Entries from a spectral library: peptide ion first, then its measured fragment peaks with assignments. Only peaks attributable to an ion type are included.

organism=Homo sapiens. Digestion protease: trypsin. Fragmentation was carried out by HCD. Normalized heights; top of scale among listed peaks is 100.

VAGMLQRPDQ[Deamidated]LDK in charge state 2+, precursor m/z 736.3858
129.103 / 47 [y1-H2O]
130.087 / 39 [y1-NH3]
143.119 / 40 [a2]
147.114 / 60 [y1]
171.113 / 30 [b2]
228.135 / 58 [b3]
262.141 / 62 [y2]
373.193 / 15 [internal MLQ]
375.226 / 27 [y3]
486.259 / 22 [y4-H2O]
504.270 / 33 [y4]
651.332 / 26 [y11^2]
686.849 / 32 [y12^2]
716.353 / 27 [y6]
756.421 / 33 [b7]
872.452 / 28 [y7]
968.500 / 100 [b9]
982.504 / 9 [y8-H2O]
983.493 / 18 [y8-NH3]
1000.505 / 25 [y8]
1097.536 / 45 [b10]
1113.597 / 26 [y9]
1210.623 / 29 [b11]
1227.606 / 8 [y10-NH3]
1301.661 / 23 [y11]
1325.662 / 72 [b12]
Chance of being right: 99%